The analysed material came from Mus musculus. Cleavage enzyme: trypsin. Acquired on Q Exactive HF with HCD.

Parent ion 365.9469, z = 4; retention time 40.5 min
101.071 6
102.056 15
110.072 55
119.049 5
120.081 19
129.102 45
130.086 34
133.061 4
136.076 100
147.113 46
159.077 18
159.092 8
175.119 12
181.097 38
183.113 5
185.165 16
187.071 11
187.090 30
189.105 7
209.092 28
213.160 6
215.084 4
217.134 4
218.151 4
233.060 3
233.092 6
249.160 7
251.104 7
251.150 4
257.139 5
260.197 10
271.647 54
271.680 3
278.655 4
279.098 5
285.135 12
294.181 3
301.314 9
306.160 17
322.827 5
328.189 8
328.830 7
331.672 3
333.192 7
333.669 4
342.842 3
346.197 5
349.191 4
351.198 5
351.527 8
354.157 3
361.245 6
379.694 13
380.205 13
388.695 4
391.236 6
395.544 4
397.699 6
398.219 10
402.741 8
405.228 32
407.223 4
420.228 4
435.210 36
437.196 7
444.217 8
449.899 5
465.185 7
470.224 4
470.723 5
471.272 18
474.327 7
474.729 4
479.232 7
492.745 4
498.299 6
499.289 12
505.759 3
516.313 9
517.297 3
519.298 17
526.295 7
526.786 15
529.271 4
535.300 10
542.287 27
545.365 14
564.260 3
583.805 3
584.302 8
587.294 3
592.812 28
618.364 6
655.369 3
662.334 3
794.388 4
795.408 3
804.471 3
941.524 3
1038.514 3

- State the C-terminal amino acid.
  Lysine, written K.

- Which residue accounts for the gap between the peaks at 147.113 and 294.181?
  The match is phenylalanine (F): gap 147.068, residue mass 147.068.

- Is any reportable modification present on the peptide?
  None to report.

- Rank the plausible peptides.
  LYDQHIRGSPFK
Assignment confidence: 99%

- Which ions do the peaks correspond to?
  imm Y 136.08; imm H 110.07; y1 147.11; y1-H2O 129.10; y1-NH3 130.09; y10^2 592.81; imm F 120.08; y8^2 471.27; y9-NH3^2 526.79; y9^2 535.30; b10^2 584.30; y7^2 402.74; y9-H2O^2 526.30; a2 249.16; imm Q 101.07; y3 391.24; y11^3 449.90; y6^2 346.20; y10^3 395.54; y2 294.18; y7 804.47; y10-H2O^2 583.81; y8 941.52

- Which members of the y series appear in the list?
  y1, y2, y3, y6, y7, y8, y9, y10 and y11.

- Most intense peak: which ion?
  You are looking at imm Y at m/z 136.076, which corresponds to the immonium ion of tyrosine.